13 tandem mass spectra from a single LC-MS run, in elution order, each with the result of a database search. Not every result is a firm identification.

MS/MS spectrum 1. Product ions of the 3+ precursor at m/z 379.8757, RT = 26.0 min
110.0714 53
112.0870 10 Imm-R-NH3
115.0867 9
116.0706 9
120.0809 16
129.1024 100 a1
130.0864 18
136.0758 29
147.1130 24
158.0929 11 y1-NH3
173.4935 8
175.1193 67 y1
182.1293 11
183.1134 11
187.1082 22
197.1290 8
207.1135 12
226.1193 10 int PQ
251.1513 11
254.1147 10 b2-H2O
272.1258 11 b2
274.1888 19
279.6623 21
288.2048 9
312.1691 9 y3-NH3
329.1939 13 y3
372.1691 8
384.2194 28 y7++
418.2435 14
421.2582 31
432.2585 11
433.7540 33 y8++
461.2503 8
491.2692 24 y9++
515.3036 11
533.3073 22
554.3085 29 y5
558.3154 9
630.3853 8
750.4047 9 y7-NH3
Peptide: [Formyl]-KDVGRPQPGR
Confidence in the match: 85%
Other contenders: other (confidence 15%)
Precursor error: +0.2 ppm; Species: Homo sapiens; Measured neutral mass: 1136.605 Da

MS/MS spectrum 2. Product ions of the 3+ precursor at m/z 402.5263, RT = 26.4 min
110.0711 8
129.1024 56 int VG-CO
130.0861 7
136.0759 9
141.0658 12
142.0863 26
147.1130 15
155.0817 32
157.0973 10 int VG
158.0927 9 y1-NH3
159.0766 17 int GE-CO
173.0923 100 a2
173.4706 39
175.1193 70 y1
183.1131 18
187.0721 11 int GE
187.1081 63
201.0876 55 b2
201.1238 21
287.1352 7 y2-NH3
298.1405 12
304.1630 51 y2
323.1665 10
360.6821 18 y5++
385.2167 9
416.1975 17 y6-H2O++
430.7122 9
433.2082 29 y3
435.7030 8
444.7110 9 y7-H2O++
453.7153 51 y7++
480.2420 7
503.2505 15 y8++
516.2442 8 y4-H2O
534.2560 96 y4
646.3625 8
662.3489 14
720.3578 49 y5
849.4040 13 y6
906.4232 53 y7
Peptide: AEVGEK[Carboxymethyl]TEER
Confidence in the match: 75%
Other contenders: other (confidence 25%)
Measured neutral mass: 1204.557 Da

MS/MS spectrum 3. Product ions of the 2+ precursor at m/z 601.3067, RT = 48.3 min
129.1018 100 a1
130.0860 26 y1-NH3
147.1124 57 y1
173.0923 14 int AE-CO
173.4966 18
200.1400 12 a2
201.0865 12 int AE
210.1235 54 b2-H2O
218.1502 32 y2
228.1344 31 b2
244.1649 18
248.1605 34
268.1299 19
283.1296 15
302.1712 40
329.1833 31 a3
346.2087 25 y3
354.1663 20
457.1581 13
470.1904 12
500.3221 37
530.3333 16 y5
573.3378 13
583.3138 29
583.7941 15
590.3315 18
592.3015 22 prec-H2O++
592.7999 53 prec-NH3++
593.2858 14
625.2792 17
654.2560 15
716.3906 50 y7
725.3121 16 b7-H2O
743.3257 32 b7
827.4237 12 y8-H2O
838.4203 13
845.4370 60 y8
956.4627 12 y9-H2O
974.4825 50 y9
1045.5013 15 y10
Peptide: [Formyl]-KAEEDAALQAK
Confidence in the match: 85%
Other contenders: other (confidence 15%)
Precursor error: +0.2 ppm; Species: Homo sapiens; Measured neutral mass: 1200.599 Da

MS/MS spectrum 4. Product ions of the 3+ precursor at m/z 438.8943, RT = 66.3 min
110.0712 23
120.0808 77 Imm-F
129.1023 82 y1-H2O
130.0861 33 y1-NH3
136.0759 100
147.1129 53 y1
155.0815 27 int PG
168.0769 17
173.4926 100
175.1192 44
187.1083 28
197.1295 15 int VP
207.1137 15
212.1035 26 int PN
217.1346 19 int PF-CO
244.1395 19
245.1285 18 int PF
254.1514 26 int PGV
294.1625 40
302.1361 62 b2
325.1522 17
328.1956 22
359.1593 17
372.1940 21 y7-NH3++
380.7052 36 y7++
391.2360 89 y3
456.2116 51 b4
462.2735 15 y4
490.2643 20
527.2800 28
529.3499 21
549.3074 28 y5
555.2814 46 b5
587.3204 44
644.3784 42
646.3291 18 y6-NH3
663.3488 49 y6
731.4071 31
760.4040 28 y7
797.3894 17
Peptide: K[Carboxymethyl]DPGVPNSAPFK
Confidence in the match: 75%
Other contenders: other (confidence 25%)
Measured neutral mass: 1313.661 Da

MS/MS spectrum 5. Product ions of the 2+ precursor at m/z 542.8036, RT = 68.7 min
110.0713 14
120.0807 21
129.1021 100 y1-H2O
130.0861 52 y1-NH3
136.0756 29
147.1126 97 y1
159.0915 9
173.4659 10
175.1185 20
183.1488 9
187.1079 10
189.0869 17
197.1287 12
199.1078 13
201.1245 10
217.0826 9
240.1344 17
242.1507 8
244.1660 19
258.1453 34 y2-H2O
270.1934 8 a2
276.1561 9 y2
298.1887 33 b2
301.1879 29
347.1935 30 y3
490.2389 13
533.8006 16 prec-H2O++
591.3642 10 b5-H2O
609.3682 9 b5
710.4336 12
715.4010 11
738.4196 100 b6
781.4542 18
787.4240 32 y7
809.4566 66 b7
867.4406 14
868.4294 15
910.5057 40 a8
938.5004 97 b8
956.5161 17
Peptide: [Formyl]-IRPLTEAEK
Confidence in the match: 85%
Other contenders: other (confidence 15%)
Precursor error: +0.2 ppm; Species: Homo sapiens; Measured neutral mass: 1083.593 Da

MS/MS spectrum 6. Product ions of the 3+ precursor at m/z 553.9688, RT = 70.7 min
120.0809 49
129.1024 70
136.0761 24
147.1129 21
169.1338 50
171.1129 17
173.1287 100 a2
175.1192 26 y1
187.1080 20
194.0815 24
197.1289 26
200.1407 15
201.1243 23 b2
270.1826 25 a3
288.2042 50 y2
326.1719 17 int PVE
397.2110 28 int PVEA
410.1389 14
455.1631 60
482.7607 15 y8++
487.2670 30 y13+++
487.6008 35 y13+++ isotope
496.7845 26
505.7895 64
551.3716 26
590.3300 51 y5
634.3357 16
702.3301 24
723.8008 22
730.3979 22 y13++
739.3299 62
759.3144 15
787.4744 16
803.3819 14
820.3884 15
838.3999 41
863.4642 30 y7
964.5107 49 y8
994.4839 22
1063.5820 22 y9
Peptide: TVPVEAVTSK[Carboxymethyl]TSNIR
Confidence in the match: 75%
Other contenders: other (confidence 25%)
Measured neutral mass: 1658.885 Da

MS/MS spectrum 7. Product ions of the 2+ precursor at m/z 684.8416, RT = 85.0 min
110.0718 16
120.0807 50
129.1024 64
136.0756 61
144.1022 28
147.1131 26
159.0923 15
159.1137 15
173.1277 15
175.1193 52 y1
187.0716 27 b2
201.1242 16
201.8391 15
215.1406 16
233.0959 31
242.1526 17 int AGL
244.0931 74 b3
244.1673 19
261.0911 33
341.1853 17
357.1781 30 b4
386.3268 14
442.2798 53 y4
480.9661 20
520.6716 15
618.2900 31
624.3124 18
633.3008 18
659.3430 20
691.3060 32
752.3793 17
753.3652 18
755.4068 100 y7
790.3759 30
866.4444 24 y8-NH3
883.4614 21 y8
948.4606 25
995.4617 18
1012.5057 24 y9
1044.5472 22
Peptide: [Formyl]-SAGLEQPTDPVAR
Confidence in the match: 75%
Other contenders: S[Formyl]AGLEQPTDPVAR (confidence 10%)
The peaks do not settle the modification site.
Species: Homo sapiens; Measured neutral mass: 1367.669 Da

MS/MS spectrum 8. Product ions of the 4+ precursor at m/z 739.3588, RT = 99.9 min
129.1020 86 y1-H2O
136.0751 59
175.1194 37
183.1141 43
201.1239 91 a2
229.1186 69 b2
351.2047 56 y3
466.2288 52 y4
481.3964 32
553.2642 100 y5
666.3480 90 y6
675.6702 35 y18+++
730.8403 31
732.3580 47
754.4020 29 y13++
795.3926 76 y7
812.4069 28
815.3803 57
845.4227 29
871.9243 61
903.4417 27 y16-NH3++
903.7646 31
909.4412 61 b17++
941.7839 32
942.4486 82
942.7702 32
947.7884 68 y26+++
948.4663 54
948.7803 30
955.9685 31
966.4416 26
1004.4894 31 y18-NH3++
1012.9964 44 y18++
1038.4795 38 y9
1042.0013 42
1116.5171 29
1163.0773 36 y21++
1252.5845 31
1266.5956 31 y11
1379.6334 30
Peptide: IDGTDKATQDSDTVKLEVDQELSN[Deamidated]GFK
Confidence in the match: 90%
Other contenders: n/a
Precursor error: +0.7 ppm; Species: Homo sapiens; Measured neutral mass: 2953.406 Da

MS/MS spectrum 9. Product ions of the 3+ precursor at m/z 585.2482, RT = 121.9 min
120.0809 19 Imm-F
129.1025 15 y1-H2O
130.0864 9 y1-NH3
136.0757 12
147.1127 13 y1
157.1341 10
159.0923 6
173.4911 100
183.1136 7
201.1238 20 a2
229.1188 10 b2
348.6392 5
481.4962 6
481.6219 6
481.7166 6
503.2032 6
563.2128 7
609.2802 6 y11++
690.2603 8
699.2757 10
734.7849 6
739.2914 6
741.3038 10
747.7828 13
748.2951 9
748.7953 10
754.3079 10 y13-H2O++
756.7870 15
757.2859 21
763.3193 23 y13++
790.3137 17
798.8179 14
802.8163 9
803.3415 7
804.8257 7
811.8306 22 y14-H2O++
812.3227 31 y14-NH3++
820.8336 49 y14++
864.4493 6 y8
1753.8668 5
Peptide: IDC[Carboxymethyl]FSEVPTSVFGEK with a calcium ion in place of two protons (+37.947 Da); the site is not settled
Confidence in the match: 40%
Other contenders: other (confidence 60%)
Measured neutral mass: 1752.723 Da

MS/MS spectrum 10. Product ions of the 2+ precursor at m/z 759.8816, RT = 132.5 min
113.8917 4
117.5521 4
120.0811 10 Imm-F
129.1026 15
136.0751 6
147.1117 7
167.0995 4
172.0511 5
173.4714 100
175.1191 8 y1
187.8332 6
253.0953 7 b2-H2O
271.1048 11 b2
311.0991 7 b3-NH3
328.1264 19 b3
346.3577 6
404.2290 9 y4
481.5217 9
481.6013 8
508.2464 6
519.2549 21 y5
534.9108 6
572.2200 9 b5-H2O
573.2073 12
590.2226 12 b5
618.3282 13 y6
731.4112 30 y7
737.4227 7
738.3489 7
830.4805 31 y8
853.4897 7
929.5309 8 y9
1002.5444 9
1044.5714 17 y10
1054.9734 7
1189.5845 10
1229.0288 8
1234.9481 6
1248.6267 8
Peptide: [Formyl]-NQGFDVVLVDTAGR
Confidence in the match: 90%
Other contenders: n/a
Precursor error: +0.8 ppm; Species: Homo sapiens; Measured neutral mass: 1517.749 Da

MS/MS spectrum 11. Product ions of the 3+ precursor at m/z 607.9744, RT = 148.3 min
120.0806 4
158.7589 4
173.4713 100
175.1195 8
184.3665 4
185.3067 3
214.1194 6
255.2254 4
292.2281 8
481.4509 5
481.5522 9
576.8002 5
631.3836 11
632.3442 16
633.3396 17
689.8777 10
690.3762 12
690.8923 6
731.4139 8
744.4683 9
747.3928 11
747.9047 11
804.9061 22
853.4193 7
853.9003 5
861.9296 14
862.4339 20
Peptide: unassigned
Measured neutral mass: 1820.901 Da

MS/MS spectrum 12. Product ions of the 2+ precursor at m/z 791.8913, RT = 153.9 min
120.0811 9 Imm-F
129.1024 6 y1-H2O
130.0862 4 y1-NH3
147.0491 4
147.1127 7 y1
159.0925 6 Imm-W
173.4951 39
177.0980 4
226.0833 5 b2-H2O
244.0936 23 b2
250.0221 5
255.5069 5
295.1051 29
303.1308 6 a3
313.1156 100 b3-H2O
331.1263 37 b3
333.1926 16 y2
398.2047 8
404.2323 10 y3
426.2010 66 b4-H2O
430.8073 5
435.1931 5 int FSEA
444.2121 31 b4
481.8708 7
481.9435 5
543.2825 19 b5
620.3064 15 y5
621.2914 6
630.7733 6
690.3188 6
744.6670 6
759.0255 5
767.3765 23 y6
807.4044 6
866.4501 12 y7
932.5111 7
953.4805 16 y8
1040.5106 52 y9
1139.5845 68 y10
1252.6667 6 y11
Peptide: [Formyl]-SQSIVSSVFSEAWK
Confidence in the match: 90%
Other contenders: n/a
Precursor error: +0.4 ppm; Species: Homo sapiens; Measured neutral mass: 1581.768 Da

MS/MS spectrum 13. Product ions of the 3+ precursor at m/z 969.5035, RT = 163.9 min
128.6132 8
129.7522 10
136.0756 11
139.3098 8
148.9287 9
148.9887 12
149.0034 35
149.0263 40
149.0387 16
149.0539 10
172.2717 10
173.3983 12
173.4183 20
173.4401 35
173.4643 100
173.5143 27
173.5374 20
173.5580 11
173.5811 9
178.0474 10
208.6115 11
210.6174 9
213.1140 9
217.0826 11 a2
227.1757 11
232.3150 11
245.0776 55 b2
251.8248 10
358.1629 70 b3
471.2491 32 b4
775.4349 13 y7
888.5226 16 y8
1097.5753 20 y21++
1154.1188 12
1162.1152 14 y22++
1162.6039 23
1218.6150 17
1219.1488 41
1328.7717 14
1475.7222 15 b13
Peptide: DELILEGNDIELVSNSAALIQQATTVK with a sodium ion in place of a proton (+21.982 Da); the site is not settled
Confidence in the match: 40%
Other contenders: other (confidence 60%)
Measured neutral mass: 2905.489 Da

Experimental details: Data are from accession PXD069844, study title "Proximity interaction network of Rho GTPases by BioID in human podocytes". Source species: Homo sapiens. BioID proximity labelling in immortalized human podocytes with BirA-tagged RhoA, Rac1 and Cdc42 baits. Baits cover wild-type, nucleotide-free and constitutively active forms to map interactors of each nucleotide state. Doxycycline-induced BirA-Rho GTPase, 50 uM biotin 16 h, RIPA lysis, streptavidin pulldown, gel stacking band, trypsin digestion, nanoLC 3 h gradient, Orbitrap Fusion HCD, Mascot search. Sample conditions: material: immortalized podocytes, streptavidin pulldown; treatment: BioID bait Cdc42; genotype: wild type. The proteins had been digested by trypsin. Which instrument? Orbitrap Fusion.